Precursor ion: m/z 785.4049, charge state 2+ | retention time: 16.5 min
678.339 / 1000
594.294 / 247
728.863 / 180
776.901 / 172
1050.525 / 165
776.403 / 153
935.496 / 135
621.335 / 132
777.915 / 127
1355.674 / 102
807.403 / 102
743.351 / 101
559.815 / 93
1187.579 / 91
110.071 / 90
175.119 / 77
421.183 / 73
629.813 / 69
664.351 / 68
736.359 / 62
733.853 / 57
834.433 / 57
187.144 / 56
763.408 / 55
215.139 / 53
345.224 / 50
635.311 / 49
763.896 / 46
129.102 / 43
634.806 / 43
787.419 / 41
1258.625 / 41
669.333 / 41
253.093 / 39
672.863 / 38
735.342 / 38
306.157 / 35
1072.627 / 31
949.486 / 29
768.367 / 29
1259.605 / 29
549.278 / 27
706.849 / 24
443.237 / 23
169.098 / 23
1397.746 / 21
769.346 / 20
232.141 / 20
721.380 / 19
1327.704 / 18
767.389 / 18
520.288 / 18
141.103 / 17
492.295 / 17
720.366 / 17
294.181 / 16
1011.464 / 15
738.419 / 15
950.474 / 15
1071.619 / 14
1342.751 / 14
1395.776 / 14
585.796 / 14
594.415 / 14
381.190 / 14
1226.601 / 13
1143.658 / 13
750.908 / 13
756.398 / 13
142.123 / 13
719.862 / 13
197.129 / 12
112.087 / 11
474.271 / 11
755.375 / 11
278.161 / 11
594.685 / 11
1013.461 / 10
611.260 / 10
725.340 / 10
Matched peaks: 110.07 -> H immonium | 112.09 -> R-NH3 immonium | 141.10 -> PA-CO internal | 169.10 -> PA internal | 175.12 -> y1 | 187.14 -> a2 | 197.13 -> b2-H2O | 215.14 -> b2 | 232.14 -> y2 | 253.09 -> HD internal | 294.18 -> b3-H2O | 306.16 -> PAH internal | 345.22 -> y3 | 381.19 -> HDK internal | 421.18 -> PAHD internal | 474.27 -> y4 | 492.30 -> a5 | 520.29 -> b5 | 549.28 -> PAHDK internal | 594.29 -> y10++ | 621.34 -> y5 | 629.81 -> y11++ | 635.31 -> b6 | 669.33 -> y12-H2O++ | 678.34 -> y12++ | 719.86 -> y13-H2O++ | 720.37 -> y13-H2O++ isotope | 728.86 -> y13++ | 736.36 -> y6 | 763.41 -> b7 | 776.40 -> p-H2O++ | 776.90 -> p-NH3++ | 807.40 -> y7 | 935.50 -> y8 | 949.49 -> b9 | 1050.53 -> y9 | 1187.58 -> y10 | 1258.63 -> y11 | 1355.67 -> y12
Possible sequences:
1) ITPAHDKADFEIGR | 99%
Mods: none
Elemental formula: C69H108N20O22
Error: +0.3 ppm
Matched intensity: 74%
Backbone bonds with an ion: 13 of 13
Protein match: Valine--tRNA ligase (valS, B2UMS7)
Residues: 275-288
Organism: Akkermansia muciniphila
Neutral mass: 1568.795 Da

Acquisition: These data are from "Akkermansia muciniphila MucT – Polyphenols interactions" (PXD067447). Derived from Akkermansia muciniphila ATCC BAA-835. Sample details: strain: MucT (ATCC BAA-835); material: cells; medium: basal medium; treatment: vehicle control; time: 21 h. Digestion enzyme: trypsin. Instrument: Orbitrap Exploris 480 (fragmentation by HCD).